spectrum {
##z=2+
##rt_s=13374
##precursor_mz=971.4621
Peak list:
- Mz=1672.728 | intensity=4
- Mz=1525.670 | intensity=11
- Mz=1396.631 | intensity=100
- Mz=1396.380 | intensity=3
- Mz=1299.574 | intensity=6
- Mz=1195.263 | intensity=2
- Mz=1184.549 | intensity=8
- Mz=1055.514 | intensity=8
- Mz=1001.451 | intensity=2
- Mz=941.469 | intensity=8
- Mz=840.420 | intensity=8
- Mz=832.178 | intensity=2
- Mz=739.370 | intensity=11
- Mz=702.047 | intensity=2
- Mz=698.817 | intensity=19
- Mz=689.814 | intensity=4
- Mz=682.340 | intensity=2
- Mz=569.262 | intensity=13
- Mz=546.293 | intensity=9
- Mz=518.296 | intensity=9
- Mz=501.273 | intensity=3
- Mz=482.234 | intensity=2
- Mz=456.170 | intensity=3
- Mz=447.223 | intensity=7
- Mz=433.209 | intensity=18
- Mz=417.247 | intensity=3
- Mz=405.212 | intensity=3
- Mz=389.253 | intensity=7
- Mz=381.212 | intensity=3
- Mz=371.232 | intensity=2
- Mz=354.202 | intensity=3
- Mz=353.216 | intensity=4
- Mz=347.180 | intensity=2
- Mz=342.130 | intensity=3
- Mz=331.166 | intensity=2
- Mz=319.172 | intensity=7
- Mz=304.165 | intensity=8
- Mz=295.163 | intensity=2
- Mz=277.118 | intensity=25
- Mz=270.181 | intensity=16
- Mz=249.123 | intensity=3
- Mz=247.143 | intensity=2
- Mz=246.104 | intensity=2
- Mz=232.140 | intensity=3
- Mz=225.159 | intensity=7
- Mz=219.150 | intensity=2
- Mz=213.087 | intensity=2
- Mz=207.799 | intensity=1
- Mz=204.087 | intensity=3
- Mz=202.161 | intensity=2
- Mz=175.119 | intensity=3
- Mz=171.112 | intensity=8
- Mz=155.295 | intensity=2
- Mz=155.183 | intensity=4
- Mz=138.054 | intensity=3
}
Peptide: IGVFEPDENTTGRLSYSG
Chance of being right: 99%
Monoisotopic mass: 1940.9116 Da; Share of listed intensity explained: 77%; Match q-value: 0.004; Source protein: Calcium-transporting ATPase (TRIADDRAFT_28963, B3S4L8); Residues: 644-661; Precursor neutral mass: 1940.910 Da
Explained peaks:
| m/z | ion |
|---|---|
| 171.112 | b(2) |
| 213.087 | internal-PD |
| 219.150 | internal-VF-28 |
| 247.143 | internal-VF |
| 249.123 | internal-FE-28 |
| 270.181 | b(3) |
| 277.118 | internal-FE |
| 304.165 | internal-GVF |
| 342.130 | internal-EPD |
| 389.253 | a(4) |
| 417.247 | b(4) |
| 433.209 | internal-GVFE |
| 456.170 | internal-PDEN |
| 518.296 | a(5) |
| 546.293 | b(5) |
| 682.340 | y(6) |
| 689.814 | y(13)-18(2+) |
| 698.817 | y(13)(2+) |
| 739.370 | y(7) |
| 840.420 | y(8) |
| 941.469 | y(9) |
| 1001.451 | b(9) |
| 1055.514 | y(10) |
| 1184.549 | y(11) |
| 1299.574 | y(12) |
| 1396.631 | y(13) |
| 1525.670 | y(14) |
| 1672.728 | y(15) |

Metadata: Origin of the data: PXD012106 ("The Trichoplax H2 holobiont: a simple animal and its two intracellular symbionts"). Sample organism: Trichoplax sp. H2. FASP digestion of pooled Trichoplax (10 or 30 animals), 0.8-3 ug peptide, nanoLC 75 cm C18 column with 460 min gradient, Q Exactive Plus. The sample: material: whole animals. Proteins were cut into peptides with trypsin. The fragmentation method was HCD.